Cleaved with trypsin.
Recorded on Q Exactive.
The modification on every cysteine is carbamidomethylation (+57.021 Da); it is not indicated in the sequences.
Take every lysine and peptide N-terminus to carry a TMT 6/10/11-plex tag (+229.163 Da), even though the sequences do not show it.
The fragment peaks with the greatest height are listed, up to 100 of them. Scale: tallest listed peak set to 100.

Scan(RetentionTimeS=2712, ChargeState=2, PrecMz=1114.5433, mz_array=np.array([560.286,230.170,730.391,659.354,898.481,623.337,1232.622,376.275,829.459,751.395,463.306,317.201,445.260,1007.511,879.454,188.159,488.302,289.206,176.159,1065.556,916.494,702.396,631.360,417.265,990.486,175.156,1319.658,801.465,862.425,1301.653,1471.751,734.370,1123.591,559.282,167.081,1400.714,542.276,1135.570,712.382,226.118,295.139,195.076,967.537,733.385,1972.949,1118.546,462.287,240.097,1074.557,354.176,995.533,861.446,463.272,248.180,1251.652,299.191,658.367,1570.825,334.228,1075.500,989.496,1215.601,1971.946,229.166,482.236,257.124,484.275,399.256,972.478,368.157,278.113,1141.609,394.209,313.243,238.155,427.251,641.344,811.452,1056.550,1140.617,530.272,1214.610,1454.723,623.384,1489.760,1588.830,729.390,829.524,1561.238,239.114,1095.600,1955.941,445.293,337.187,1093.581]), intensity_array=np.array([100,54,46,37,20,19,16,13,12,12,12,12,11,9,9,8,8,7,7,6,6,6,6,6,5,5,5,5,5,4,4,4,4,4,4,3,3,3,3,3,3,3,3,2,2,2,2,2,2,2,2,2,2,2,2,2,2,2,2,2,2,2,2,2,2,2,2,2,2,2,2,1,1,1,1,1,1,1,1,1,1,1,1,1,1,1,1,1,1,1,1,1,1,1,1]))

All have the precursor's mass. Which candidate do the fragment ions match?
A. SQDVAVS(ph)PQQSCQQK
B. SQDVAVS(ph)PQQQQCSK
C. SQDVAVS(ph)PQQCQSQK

The answer is SQDVAVS(ph)PQQQQCSK, option B.

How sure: very strong, 99%
Peak annotations:
226.118	internal PQ
230.170	cleaved tag
257.124	internal QQ
289.206	a1
317.201	b1
354.176	internal PQQ
376.275	y1
417.265	a2
427.251	b2-H2O
445.260	b2
445.293	y2-H2O
463.306	y2
482.236	internal PQQQ
542.276	b3-H2O
559.282	y7-H2O(2+)
560.286	b3
623.337	y3
631.360	a4
641.344	b4-H2O
659.354	b4
702.396	a5
712.382	b5-H2O
730.391	b5
733.385	y4-H2O
734.370	y4-NH3
751.395	y4
801.465	a6
811.452	b6-H2O
829.459	b6
861.446	y5-H2O
862.425	y5-NH3
879.454	y5
898.481	b7-H3PO4
989.496	y6-H2O
990.486	y6-NH3
995.533	b8-H3PO4
1007.511	y6
1065.556	p-H3PO4(2+)
1075.500	b8-H2O
1118.546	y7-NH3
1123.591	b9-H3PO4
1135.570	y7
1214.610	y8-H2O
1215.601	y8-NH3
1232.622	y8
1251.652	b10-H3PO4
1301.653	y9-H3PO4
1400.714	y10-H3PO4
1471.751	y11-H3PO4
1570.825	y12-H3PO4